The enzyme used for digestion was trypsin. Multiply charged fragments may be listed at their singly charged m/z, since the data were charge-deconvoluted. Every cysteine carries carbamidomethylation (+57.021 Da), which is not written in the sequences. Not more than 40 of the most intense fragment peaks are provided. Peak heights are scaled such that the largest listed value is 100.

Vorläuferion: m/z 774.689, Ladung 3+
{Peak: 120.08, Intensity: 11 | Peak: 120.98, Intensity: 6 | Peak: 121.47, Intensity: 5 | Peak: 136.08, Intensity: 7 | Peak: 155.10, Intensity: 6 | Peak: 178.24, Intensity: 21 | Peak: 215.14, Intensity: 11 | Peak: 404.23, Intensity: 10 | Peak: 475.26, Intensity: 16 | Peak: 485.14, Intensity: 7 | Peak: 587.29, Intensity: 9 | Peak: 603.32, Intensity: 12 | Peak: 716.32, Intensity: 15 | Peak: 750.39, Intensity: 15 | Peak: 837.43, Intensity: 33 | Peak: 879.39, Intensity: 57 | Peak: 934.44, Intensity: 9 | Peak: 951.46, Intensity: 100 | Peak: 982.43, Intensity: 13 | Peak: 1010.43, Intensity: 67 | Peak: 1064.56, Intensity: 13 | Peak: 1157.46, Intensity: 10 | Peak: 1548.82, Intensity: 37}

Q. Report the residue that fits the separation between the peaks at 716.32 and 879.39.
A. The difference is 163.07, which corresponds to tyrosine (Y), residue mass 163.06.

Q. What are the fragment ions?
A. 404.23 = y3 +TQR, 475.26 = y4 +A, 603.32 = y5 +Q, 750.39 = y6 +F, 837.43 = y7 +S, 951.46 = y8 +N, 1064.56 = y9 +L, 716.32 = b6, 879.39 = b7 +Y, 1010.43 = b8 +M, 1157.46 = b9 +M(ox), 934.44 = y8-NH3, 982.43 = a8, 215.14 = internal TL, 120.08 = F immonium, 136.08 = Y immonium

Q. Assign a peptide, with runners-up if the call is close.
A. DRLSDEYMM(ox)TLNSFQATQR (0.95)

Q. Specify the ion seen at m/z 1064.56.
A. That's y9 at m/z 1064.56, in other words the last 9 residues (LNSFQATQR), charge 1+.